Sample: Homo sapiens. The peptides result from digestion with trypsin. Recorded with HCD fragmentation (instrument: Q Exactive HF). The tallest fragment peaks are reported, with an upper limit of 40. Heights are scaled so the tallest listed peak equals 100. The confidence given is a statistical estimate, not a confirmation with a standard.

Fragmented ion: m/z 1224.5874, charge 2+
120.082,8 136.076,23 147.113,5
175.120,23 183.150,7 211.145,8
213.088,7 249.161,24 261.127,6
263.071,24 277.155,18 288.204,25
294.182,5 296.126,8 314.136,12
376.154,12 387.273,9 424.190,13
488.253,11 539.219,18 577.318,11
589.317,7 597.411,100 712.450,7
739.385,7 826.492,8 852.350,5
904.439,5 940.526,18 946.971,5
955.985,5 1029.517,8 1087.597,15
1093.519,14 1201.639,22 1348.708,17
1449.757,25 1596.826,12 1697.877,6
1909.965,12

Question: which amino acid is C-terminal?
It is arginine (R).

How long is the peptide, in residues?
Its length is 20 residues.

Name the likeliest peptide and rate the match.
YLM(ox)DPDTFTFNFNNDPLVLR, 0.99

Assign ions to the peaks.
Imm-F: 120.08
Imm-Y: 136.08
y1: 175.12
int. PL-CO: 183.15
int. PL: 211.15
int. DP: 213.09
a2: 249.16
int. LM(ox): 261.13
int. M(ox)D: 263.07
b2: 277.16
y2: 288.20
int. PDT-H2O: 296.13
int. PDT: 314.14
int. LM(ox)D: 376.15
y3: 387.27
b3: 424.19
b4: 539.22
y5: 597.41
b7: 852.35
y8: 940.53
y16-NH3 2+: 946.97
y9: 1087.60
y10: 1201.64
y11: 1348.71
y12: 1449.76
y13: 1596.83
y14: 1697.88
y16: 1909.97

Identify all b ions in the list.
b2, b3, b4 and b7.